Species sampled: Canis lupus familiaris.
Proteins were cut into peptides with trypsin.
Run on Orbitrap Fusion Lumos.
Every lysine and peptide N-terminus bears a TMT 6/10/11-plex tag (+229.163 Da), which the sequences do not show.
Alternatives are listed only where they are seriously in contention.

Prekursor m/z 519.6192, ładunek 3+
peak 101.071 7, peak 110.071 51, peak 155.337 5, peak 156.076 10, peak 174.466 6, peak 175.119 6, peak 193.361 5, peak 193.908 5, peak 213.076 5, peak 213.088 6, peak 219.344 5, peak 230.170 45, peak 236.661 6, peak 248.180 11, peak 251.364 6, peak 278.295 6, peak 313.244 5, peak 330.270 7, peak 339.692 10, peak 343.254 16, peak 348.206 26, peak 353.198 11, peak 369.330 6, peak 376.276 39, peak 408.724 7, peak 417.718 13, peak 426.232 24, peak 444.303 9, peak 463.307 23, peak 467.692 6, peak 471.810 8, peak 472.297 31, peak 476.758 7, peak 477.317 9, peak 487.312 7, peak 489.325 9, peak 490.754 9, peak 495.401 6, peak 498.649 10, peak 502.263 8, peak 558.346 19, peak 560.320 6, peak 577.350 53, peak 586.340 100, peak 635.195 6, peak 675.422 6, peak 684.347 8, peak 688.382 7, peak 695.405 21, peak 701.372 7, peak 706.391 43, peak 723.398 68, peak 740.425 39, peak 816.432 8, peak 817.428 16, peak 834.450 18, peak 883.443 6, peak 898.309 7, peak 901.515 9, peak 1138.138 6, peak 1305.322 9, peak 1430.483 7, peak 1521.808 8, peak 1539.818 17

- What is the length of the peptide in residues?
  9 residues in total.

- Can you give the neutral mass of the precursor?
  Take the m/z, subtract 1.00728, multiply what remains by 3, and you get 1555.836 Da.

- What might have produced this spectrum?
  {"LENHQENSK": "secure"}

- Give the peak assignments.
  101.071: imm. Q, 110.071: imm. H, 230.170: tag ion, 343.254: b1, 353.198: b4-H2O++, 376.276: y1, 408.724: y5-H2O++, 417.718: b5-NH3++, 426.232: b5++, 444.303: a2, 463.307: y2, 472.297: b2, 490.754: b6++, 558.346: a3, 560.320: y3-NH3, 577.350: y3, 586.340: b3, 688.382: y4-H2O, 695.405: a4, 706.391: y4, 723.398: b4, 817.428: y5-NH3, 834.450: y5

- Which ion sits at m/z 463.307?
  Peak m/z 463.307 -> y2: the last 2 residues (SK), charge 1+.

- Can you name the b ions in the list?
  b1, b2, b3, b4, b5 and b6.